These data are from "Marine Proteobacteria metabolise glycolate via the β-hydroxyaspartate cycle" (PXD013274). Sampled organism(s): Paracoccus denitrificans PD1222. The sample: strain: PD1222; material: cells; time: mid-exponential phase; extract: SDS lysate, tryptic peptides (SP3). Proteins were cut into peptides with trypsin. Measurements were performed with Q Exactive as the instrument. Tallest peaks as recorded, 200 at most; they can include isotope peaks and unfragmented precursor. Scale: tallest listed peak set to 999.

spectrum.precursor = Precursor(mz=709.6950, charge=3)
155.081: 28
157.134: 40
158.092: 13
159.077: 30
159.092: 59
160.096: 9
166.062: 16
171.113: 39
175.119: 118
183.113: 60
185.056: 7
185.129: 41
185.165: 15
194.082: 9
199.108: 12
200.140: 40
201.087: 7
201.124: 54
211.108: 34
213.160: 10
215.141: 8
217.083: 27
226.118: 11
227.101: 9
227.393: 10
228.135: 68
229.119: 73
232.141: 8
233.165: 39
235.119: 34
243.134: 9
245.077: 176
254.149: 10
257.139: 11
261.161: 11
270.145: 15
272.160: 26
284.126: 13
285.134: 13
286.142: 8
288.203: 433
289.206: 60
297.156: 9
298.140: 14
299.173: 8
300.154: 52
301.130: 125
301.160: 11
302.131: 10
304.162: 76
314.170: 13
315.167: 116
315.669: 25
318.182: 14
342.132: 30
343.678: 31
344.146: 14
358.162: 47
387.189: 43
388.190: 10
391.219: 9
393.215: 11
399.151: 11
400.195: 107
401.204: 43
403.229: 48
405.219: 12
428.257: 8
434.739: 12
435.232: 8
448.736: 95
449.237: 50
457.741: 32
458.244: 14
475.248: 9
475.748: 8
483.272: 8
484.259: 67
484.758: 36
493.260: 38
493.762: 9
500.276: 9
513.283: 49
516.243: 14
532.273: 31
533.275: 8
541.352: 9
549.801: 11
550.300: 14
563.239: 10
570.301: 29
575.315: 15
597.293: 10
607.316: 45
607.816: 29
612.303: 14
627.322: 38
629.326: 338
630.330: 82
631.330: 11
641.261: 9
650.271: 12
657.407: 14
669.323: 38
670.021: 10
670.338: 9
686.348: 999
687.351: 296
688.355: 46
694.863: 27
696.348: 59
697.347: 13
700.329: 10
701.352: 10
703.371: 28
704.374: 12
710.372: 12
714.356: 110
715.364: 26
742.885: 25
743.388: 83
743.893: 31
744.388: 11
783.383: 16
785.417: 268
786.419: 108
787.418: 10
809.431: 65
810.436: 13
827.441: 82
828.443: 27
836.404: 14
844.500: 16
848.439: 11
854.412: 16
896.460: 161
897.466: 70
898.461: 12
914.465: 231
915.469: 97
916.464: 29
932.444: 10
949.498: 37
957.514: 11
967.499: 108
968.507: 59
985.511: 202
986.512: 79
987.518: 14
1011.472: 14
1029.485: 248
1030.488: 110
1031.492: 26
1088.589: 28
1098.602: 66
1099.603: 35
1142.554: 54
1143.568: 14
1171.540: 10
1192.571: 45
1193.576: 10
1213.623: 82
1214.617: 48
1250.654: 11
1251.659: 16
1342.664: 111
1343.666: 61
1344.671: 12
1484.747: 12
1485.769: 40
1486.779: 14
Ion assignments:
int(GP)	155.08
int(AL-CO)	157.13
y1-NH3+	158.09
int(SA)	159.08
int(LG)	171.11
y1+	175.12
int(SL-H2O)	183.11
int(AL)	185.13
int(VL-CO)	185.17
int(PE-CO)	199.11
int(SL)	201.12
int(VL)	213.16
int(DE-CO)	217.08
int(PE)	227.10
int(LGG)	228.14
int(LD)	229.12
int(DE)	245.08
int(VGP)	254.15
int(LSA)	272.16
int(GPE)	284.13
int(EVG)	286.14
y2+	288.20
y2+ iso1	289.21
int(ALD)	300.15
b2+	301.13
int(ALD) iso1	301.16
b2+ iso1	302.13
b6++	314.17
y5++	315.17
y5++ iso1	315.67
int(PED)	342.13
y6++	343.68
int(DEV)	344.15
int(LDE)	358.16
int(SALD)	387.19
int(SALD) iso1	388.19
y7++	393.22
int(GPED)	399.15
b3+	400.20
y3+	403.23
b8-H2O++	405.22
b9-H2O++	448.74
b9-H2O++ iso1	449.24
b9++	457.74
b9++ iso1	458.24
b10-H2O++	484.26
b10-H2O++ iso1	484.76
b10++	493.26
b10++ iso1	493.76
b4+	513.28
y4+	532.27
y4+ iso1	533.28
b11++	549.80
b11++ iso1	550.30
b5+	570.30
b12++	607.32
b12++ iso1	607.82
y5-NH3+	612.30
b6+	627.32
y5+	629.33
y5+ iso1	630.33
y5+ iso2	631.33
y6-NH3+	669.32
y6+	686.35
y6+ iso1	687.35
y6+ iso2	688.36
b7-H2O+	696.35
b7-H2O+ iso1	697.35
b7+	714.36
b7+ iso1	715.36
y7+	785.42
y7+ iso1	786.42
y7+ iso2	787.42
b8-H2O+	809.43
b8-H2O+ iso1	810.44
b8+	827.44
b8+ iso1	828.44
b9-H2O+	896.46
b9-H2O+ iso1	897.47
b9-H2O+ iso2	898.46
a10+	957.51
b10-H2O+	967.50
b10-H2O+ iso1	968.51
b10+	985.51
b10+ iso1	986.51
b10+ iso2	987.52
y9-H2O+	1011.47
y9+	1029.49
y9+ iso1	1030.49
y9+ iso2	1031.49
b11+	1098.60
b11+ iso1	1099.60
b12+	1213.62
b12+ iso1	1214.62
b13+	1342.66
b13+ iso1	1343.67
b13+ iso2	1344.67
Best match: YHVLGGSLSALDEVGPEDLR
How sure: 99%
Precursor error: -0.6 ppm
Explained intensity: 80%
Cleavages seen: 18 of 19
Protein match: Recombination protein RecR (recR, A1B870)
Location: 105-124
Taxon: Paracoccus denitrificans
Precursor neutral mass: 2126.063 Da
Order not shown by the fragments: Y1-H2